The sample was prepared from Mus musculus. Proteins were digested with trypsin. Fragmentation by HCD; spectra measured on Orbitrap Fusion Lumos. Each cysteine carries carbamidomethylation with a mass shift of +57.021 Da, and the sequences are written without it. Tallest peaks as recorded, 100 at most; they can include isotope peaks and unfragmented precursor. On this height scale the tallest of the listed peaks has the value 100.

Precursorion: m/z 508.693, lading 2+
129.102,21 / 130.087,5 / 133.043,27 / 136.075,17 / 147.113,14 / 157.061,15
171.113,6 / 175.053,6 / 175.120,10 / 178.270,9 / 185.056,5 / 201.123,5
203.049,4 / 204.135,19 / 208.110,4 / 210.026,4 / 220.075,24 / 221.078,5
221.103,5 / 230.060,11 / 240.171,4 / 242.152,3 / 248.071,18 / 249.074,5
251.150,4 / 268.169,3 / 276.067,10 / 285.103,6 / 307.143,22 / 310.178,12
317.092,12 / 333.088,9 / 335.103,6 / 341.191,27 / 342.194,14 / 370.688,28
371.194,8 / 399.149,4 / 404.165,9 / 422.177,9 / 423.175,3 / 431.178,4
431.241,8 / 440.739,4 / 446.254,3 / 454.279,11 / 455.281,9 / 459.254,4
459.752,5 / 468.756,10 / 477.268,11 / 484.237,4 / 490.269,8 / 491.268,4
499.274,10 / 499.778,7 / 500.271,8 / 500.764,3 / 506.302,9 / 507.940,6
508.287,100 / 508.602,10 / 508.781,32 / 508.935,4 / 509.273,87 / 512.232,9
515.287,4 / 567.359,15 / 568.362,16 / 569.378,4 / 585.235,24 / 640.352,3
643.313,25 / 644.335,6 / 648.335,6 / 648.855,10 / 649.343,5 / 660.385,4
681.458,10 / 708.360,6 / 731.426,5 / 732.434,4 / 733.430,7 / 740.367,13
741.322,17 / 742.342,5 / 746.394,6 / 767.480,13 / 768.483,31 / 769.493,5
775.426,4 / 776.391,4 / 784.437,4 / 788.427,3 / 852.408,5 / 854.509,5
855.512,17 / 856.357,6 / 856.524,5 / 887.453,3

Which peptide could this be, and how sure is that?
CDGVYDCK (0.99)

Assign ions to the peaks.
- 147.113: y1
- 307.143: y2
- 422.177: y3
- 585.235: y4
- 741.322: y6
- 856.357: y7
- 276.067: b2
- 333.088: b3
- 129.102: y1-H2O
- 130.087: y1-NH3
- 404.165: y3-H2O
- 133.043: a1
- 248.071: a2
- 136.075: imm Y
- 249.074: a2 M+1
Likely co-fragmented peptide: CSSILLHGK [z=2] - y2 204.135, b3 335.103, y3 341.191, y4 454.279, y5 567.359, y7 767.480, y8 854.509